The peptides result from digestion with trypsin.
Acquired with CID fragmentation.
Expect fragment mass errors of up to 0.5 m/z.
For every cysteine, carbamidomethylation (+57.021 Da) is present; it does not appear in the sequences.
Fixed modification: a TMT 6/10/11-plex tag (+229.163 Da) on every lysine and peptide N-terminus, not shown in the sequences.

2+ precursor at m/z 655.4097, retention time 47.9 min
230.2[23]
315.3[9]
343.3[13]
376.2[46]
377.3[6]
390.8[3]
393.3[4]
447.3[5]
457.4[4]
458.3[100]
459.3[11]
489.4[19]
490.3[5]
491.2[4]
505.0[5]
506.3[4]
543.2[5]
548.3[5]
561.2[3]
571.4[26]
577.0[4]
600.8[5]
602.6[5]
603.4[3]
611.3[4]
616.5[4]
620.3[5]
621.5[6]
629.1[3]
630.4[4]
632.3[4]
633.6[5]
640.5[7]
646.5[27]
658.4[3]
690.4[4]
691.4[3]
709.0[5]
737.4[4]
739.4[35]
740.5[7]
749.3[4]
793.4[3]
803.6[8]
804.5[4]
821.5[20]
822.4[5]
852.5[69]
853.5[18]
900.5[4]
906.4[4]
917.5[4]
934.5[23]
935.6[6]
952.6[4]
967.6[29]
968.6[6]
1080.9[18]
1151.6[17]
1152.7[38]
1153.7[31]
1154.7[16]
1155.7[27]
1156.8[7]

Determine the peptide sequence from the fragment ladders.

The neutral mass of the precursor (m/z 655.4097, 2+) is 1308.805 Da.

y ladder from the C-terminus, baseline water + proton = 19.018:
y1 376.2: +357.2 = K(+229.16)
y2 489.4: +113.2 = L/I
y4 739.4: +250.0 = possibly H + L/I, or S + Y
y5 852.5: +113.1 = L/I
y6 967.6: +115.1 = D
MH+ exceeds the last y ion by 342.2, corresponding to L/I with the terminal +229.16

b ladder as read from the N-terminus, with a proton (1.007) as the base:
b1 343.3: +342.3 = L/I with the terminal +229.16
b2 458.3: +115.0 = D
b3 571.4: +113.1 = L/I
b4 658.4: +87.0 = S
b5 821.5: +163.1 = Y
b6 934.5: +113.0 = L/I
Subtract the last b ion from the whole peptide (MH+, less water): 357.3 = K(+229.16)

Peptide matched to the spectrum: LDLSYIK, computed mass 1308.806 Da. These steps cannot tell L from I.

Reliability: 99%
Peak identities: b2+ at 458.3, y5+ at 852.5, y1+ at 376.2, y4+ at 739.4, y6+ at 967.6, prec-H2O++ at 646.5, b3+ at 571.4, b6+ at 934.5, b5+ at 821.5, y2+ at 489.4, y5+ isotope at 853.5, b1+ at 343.3, b2+ isotope at 459.3, a1+ at 315.3, b5-H2O+ at 803.6, b4-H2O+ at 640.5, y4+ isotope at 740.5, y6+ isotope at 968.6, y1+ isotope at 377.3, b6+ isotope at 935.6, b5+ isotope at 822.4, y2+ isotope at 490.3, a4+ at 630.4, b5-H2O+ isotope at 804.5, b4+ at 658.4